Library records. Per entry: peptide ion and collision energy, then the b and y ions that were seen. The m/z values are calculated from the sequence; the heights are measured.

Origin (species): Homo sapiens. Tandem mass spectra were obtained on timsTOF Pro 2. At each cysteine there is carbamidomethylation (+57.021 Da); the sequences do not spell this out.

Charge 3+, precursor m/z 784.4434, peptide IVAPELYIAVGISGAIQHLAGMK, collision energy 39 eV
213.160 / 80 [b2]
278.153 / 432 [y2]
284.197 / 579 [b3]
335.175 / 401 [y3]
406.212 / 518 [y4]
449.252 / 524 [y8++]
484.771 / 481 [y9++]
510.292 / 413 [b5]
519.296 / 684 [y5]
556.798 / 456 [y11++]
623.376 / 160 [b6]
641.850 / 487 [y13++]
656.355 / 493 [y6]
691.385 / 999 [y14++]
726.903 / 462 [y15++]
783.445 / 684 [y16++]
784.413 / 413 [y7]
786.440 / 296 [b7]
864.977 / 500 [y17++]
897.497 / 62 [y8]
899.524 / 308 [b8]
921.519 / 481 [y18++]
968.535 / 327 [y9]
970.561 / 351 [b9]
986.040 / 438 [y19++]
1025.556 / 413 [y10]
1034.567 / 456 [y20++]
1070.085 / 611 [y21++]
1112.588 / 931 [y11]
1126.651 / 290 [b11]
1225.672 / 370 [y12]
1282.694 / 537 [y13]
1381.762 / 173 [y14]
1452.799 / 228 [y15]
1454.825 / 321 [b15]
1565.883 / 253 [y16]

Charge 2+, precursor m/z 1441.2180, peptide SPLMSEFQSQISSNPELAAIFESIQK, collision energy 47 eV
645.291 / 569 [b6]
751.398 / 707 [y6]
792.360 / 999 [b7]
864.483 / 507 [y7]
920.418 / 876 [b8]
1345.736 / 154 [y12]

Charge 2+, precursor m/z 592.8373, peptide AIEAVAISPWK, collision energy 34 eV
314.171 / 395 [b3]
333.192 / 506 [y2]
385.208 / 402 [b4]
430.245 / 493 [y3]
484.277 / 541 [b5]
517.277 / 624 [y4]
555.314 / 472 [b6]
630.361 / 728 [y5]
668.398 / 312 [b7]
701.398 / 999 [y6]
755.430 / 146 [b8]
800.466 / 270 [y7]
871.504 / 673 [y8]
1000.546 / 375 [y9]

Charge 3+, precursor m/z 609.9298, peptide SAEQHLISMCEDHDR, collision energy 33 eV
290.146 / 893 [y2]
416.156 / 999 [y6++]
427.205 / 749 [y3]
542.232 / 288 [y4]
553.237 / 836 [b5]
581.734 / 989 [y9++]
638.276 / 413 [y10++]
666.321 / 471 [b6]
671.274 / 778 [y5]
779.405 / 547 [b7]
831.305 / 615 [y6]
866.437 / 413 [b8]
962.345 / 442 [y7]
1049.378 / 807 [y8]
1162.462 / 471 [y9]

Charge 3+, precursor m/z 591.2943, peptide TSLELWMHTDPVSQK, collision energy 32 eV
362.203 / 455 [y3]
558.325 / 999 [y5]
671.335 / 860 [y11++]
673.352 / 989 [y6]
705.840 / 752 [b12++]
774.399 / 267 [y7]
792.398 / 485 [y13++]
911.458 / 425 [y8]
998.476 / 455 [b8]
1042.499 / 267 [y9]

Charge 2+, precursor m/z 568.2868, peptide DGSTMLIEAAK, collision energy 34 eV
260.088 / 410 [b3]
289.187 / 356 [y3]
418.230 / 728 [y4]
492.176 / 279 [b5]
531.314 / 837 [y5]
644.398 / 999 [y6]
775.438 / 999 [y7]
876.486 / 364 [y8]

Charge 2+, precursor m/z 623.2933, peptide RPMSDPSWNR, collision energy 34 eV
475.241 / 503 [y3]
587.261 / 999 [b5]
659.326 / 347 [y5]
771.345 / 182 [b7]
861.385 / 83 [y7]
957.425 / 363 [b8]
1071.468 / 206 [b9]
1089.478 / 182 [y9]

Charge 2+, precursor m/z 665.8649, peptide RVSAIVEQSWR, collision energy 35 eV
527.330 / 466 [b5]
576.289 / 704 [y4]
626.398 / 657 [b6]
705.331 / 447 [y5]
755.441 / 999 [b7]
804.400 / 647 [y6]
970.532 / 95 [b9]
988.521 / 419 [y8]
1075.553 / 761 [y9]
1156.611 / 771 [b10]

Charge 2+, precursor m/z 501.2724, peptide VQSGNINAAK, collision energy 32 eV
228.134 / 298 [b2]
289.187 / 467 [y3]
372.188 / 313 [b4]
403.230 / 308 [y4]
486.231 / 234 [b5]
516.314 / 333 [y5]
630.357 / 273 [y6]
687.378 / 621 [y7]
774.410 / 999 [y8]
902.469 / 263 [y9]

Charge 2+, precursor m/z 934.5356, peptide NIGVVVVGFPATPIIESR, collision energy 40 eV
285.156 / 693 [b3]
384.224 / 760 [b4]
391.194 / 715 [y3]
483.293 / 681 [b5]
504.278 / 874 [y4]
582.361 / 942 [b6]
681.429 / 534 [b7]
714.414 / 511 [y6]
738.451 / 681 [b8]
815.462 / 261 [y7]
885.519 / 988 [b9]
886.499 / 443 [y8]
983.552 / 999 [y9]
1130.620 / 522 [y10]
1187.642 / 454 [y11]
1286.710 / 897 [y12]
1385.779 / 681 [y13]
1484.847 / 465 [y14]
1640.937 / 352 [y16]